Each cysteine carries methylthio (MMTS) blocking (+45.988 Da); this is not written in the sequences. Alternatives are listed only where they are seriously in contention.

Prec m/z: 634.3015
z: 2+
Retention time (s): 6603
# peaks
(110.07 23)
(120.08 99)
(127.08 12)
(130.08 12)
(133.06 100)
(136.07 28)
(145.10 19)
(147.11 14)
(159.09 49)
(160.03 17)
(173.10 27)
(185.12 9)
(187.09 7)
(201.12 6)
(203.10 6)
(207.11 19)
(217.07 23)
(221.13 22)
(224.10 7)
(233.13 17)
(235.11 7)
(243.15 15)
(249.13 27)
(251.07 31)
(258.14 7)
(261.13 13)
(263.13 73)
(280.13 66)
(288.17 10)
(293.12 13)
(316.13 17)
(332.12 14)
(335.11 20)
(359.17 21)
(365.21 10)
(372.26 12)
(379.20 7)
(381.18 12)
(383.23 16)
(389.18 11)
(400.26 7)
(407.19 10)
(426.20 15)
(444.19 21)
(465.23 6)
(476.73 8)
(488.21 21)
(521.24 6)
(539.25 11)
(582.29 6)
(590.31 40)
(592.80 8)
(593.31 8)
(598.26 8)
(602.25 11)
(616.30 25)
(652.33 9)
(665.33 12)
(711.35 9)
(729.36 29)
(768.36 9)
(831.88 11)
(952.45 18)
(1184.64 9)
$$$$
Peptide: TAWEQLGTTFN (99%)
PTMs: none
Molecular formula: C57H82N14O19
Monoisotopic mass: 1266.5881 Da
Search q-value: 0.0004
Protein's organism: Heligmosomoides polygyrus
Order taken from the database: T1-W3, G7-T8
Ion assignments: 133.06 y1, 120.08 imm F, 280.13 y2, 159.09 imm W, 729.36 b6, 488.21 b4, 359.17 b3, 444.19 int. WEQ, 145.10 a2, 381.18 y3, 539.25 y5, 407.19 int. GTTF, 652.33 y6, 768.36 b7-H2O, 711.35 b6-H2O, 598.26 b5-H2O

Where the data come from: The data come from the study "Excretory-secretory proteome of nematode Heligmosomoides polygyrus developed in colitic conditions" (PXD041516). The origin of the sample is Heligmosomoides polygyrus bakeri. Recorded for this sample: material: excretory-secretory products; time: L4 stage (6 days post infection). The proteins had been digested by trypsin. Analysis was carried out on LTQ Orbitrap Elite.